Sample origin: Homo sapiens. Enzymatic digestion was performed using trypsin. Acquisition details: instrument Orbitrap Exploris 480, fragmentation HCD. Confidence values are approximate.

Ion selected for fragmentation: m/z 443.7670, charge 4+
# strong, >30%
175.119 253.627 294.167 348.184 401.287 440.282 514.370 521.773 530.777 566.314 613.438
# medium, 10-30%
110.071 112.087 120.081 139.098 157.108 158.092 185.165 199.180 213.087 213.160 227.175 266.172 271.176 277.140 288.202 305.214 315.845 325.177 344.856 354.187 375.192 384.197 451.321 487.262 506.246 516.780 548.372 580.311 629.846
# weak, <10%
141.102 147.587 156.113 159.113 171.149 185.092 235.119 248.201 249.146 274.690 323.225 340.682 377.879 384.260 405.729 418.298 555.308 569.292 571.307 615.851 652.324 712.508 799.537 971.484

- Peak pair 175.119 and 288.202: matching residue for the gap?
  Here the gap is 113.083, a match for leucine or isoleucine (L/I) with its residue mass of 113.084.

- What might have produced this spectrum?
  1. (+304.21)-RHPDYSVVLLLR (99%)

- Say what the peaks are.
  175.12 -> y(1)+ +R, 288.20 -> y(2)+ +L, 401.29 -> y(3)+ +L, 514.37 -> y(4)+ +L, 613.44 -> y(5)+ +V, 712.51 -> y(6)+ +V, 799.54 -> y(7)+ +S, 405.73 -> b(4)++, 487.26 -> b(5)++ +Y, 325.18 -> b(5)+++, 530.78 -> b(6)++ +S, 354.19 -> b(6)+++, 580.31 -> b(7)++ +V, 629.85 -> b(8)++ +V, 157.11 -> y(1)-H2O+, 158.09 -> y(1)-NH3+, 271.18 -> y(2)-NH3+, 384.26 -> y(3)-NH3+, 521.77 -> b(6)-H2O++, 571.31 -> b(7)-H2O++, 185.09 -> internal PD-CO, 185.17 -> internal VL-CO, 199.18 -> internal LL-CO, 213.09 -> internal PD, 213.16 -> internal VL, 227.18 -> internal LL, 235.12 -> internal HP, 110.07 -> imm. H, 112.09 -> imm. R-NH3, 305.21 -> tag ion

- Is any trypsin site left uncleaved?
  Missed sites: 1, after R1.

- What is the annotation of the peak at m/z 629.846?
  That peak, m/z 629.846, is b(8)++: the first 8 residues (RHPDYSVV), charge 2+.

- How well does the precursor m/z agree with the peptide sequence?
  Error in ppm: -2.3 (calculated m/z 443.7680).